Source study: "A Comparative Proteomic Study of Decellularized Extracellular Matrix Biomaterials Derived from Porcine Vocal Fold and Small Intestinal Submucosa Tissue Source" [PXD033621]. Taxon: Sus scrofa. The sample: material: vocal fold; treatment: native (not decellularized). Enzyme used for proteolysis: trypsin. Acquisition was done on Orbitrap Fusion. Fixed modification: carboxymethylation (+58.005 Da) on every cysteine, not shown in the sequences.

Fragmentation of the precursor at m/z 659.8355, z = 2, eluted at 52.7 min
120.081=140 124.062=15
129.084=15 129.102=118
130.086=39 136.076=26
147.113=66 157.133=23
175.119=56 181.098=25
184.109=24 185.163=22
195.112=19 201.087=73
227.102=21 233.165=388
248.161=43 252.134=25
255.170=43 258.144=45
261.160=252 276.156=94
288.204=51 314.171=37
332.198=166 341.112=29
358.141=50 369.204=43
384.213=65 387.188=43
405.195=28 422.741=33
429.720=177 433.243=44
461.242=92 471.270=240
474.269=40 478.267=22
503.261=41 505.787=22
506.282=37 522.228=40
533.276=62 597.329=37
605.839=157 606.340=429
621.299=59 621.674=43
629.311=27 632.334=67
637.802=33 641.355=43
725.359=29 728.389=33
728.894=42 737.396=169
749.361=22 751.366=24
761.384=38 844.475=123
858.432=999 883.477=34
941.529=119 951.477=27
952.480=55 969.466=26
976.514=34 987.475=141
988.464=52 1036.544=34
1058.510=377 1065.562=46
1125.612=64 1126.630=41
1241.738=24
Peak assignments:
immonium F	120.081
y1	175.119
internal AE	201.087
internal EP	227.102
a2	233.165
b2	261.160
y2	288.204
internal LAE	314.171
b3	332.198
y8 2+	429.720
a4	433.243
b4	461.242
y4	474.269
y6	632.334
y7	761.384
y8	858.432
y9-H2O	969.466
y9	987.475
y10	1058.510
Proposed sequence: FLAEPESAGELR (confidence 99%)
PTMs: none; Formula: C58H91N15O20; Theoretical neutral mass: 1317.6565 Da; Bonds covered: 8 of 11; Order not fixed by the main ion series: F1-L2, S7-A8, G9-E10